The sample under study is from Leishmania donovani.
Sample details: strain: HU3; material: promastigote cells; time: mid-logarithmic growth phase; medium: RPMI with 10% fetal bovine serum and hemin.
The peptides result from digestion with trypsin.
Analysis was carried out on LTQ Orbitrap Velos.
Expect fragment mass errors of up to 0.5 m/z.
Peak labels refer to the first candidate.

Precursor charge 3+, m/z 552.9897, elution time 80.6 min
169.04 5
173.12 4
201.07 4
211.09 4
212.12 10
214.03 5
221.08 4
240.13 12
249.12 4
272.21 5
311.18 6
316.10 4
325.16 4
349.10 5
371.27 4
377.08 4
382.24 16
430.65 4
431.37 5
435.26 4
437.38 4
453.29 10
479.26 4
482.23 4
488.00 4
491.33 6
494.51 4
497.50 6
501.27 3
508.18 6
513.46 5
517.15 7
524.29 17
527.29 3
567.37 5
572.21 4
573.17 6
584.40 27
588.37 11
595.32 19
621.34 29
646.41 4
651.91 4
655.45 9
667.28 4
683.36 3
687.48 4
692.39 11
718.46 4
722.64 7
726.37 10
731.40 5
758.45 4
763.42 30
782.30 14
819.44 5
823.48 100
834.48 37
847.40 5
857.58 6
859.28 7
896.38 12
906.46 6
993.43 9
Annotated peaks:
- y6, 584.40
- y7, 655.45
- y8, 726.37
- y9, 823.48
- b4, 311.18
- b5, 382.24
- b6, 453.29
- b7, 524.29
- b8, 595.32
- b9, 692.39
- b10, 763.42
- b11, 834.48
- y3-17, 272.21
- y4-17, 371.27
- b6-18, 435.26
Peptide: AAAPAAAAPAAPAAPVVAAK
How sure: 0.99
Modifications: none; Elemental formula: C75H125N21O21; Error: +6.9 ppm; Share of listed intensity explained: 51%; Cleavages seen: 11 of 19; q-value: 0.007; Protein: Dihydrolipoamide acetyltransferase component of pyruvate dehydrogenase complex (CGC20_12870, A0A3Q8IGX8); Position in protein: 127-146; Species: Leishmania donovani; Measured neutral mass: 1655.947 Da; Residues whose order the peaks leave open: A1-P4, P15-K20